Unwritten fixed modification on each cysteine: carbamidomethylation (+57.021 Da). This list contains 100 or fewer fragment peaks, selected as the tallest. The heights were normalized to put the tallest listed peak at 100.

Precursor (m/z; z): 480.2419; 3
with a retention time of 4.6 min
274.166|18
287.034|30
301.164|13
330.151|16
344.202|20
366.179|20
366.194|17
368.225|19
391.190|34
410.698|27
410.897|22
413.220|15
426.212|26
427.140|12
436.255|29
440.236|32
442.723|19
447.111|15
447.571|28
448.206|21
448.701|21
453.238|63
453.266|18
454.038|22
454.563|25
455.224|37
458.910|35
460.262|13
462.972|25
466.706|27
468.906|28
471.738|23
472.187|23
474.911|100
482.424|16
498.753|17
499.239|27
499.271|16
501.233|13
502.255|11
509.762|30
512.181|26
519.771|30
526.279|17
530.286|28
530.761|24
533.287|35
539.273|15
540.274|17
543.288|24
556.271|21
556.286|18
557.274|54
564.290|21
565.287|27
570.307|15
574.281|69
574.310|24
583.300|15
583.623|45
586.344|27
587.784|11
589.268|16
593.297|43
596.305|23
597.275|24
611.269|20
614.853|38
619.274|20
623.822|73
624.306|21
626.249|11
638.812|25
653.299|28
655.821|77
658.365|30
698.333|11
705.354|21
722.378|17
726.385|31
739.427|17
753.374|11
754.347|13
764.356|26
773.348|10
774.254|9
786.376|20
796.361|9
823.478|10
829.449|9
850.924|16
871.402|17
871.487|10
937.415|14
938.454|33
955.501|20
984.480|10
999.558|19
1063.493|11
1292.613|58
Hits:
  KYEM(+15.99)GRQPANTK 95%
Chemical formula: C60H99N19O20S
Bonds covered: 8 of 11
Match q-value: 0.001
Measured neutral mass: 1437.704 Da
Order not fixed by the main ion series: G5-R6, P8-A9, N10-T11
Fragment assignments:
m/z 530.286: y5
m/z 658.365: y6
m/z 871.487: y8
m/z 509.762: y9²⁺
m/z 574.281: y10²⁺
m/z 655.821: y11²⁺
m/z 391.190: b6²⁺
m/z 455.224: b7²⁺
m/z 539.273: b9²⁺
m/z 1292.613: b11
m/z 344.202: y3-H2O
m/z 565.287: y10-H2O²⁺
m/z 623.822: y11-CH4SO²⁺
m/z 764.356: b6-NH3
m/z 530.761: b9-NH3²⁺
m/z 587.784: b10-NH3²⁺
m/z 458.910: prec-CH4SO³⁺

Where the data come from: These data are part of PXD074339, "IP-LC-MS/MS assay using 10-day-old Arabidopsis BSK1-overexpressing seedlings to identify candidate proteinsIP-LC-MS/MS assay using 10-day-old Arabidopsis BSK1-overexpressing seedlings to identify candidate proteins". The sample comes from Arabidopsis thaliana. Conditions of this sample: material: seedlings; time: 10 days; extract: anti-GFP immunoprecipitation. Cleaved with trypsin. Acquisition: CID on timsTOF Pro.